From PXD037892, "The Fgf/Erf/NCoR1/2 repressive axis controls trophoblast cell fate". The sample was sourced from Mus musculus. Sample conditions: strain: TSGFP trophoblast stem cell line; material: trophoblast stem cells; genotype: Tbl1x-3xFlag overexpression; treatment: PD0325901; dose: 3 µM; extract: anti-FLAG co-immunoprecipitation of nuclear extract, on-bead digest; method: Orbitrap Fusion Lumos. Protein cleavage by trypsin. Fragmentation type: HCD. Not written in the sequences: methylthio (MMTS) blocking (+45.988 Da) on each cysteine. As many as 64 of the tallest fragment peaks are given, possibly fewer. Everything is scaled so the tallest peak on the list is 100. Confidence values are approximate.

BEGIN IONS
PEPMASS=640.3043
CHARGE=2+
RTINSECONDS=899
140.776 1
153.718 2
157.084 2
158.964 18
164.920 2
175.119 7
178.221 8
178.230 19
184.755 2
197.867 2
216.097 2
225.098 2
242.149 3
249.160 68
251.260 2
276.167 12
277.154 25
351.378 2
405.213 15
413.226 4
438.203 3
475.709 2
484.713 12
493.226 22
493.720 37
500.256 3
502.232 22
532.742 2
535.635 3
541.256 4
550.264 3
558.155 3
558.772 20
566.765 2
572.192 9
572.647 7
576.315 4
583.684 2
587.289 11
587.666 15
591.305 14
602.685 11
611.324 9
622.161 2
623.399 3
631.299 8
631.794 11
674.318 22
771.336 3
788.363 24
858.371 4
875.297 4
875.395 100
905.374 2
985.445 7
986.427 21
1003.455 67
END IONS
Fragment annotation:
175.12	y1 +R
276.17	y2 +T
413.23	y3 +H
500.26	y4 +S
587.29	y5 +S
674.32	y6 +S
788.36	y7 +N
875.40	y8 +S
438.20	y8++
1003.46	y9 +Q
502.23	y9++
558.77	y10++ +L
277.15	b2 +YL
405.21	b3 +Q
771.34	y7-NH3
858.37	y8-NH3
985.45	y9-H2O
493.23	y9-H2O++
550.26	y10-NH3++
986.43	b9-H2O
493.72	b9-H2O++
249.16	a2
631.30	p-H2O++
631.79	p-NH3++
216.10	internal QS
225.10	internal SH
242.15	internal LQ
ID: YLQSNSSSHTR
Confidence in the match: very high, 99%
PTMs: none
Theoretical neutral mass: 1278.5953 Da
Explained intensity: 76%
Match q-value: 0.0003
Protein: MORC family CW-type zinc finger protein 4 (Morc4, Q8BMD7)
Organism: Mus musculus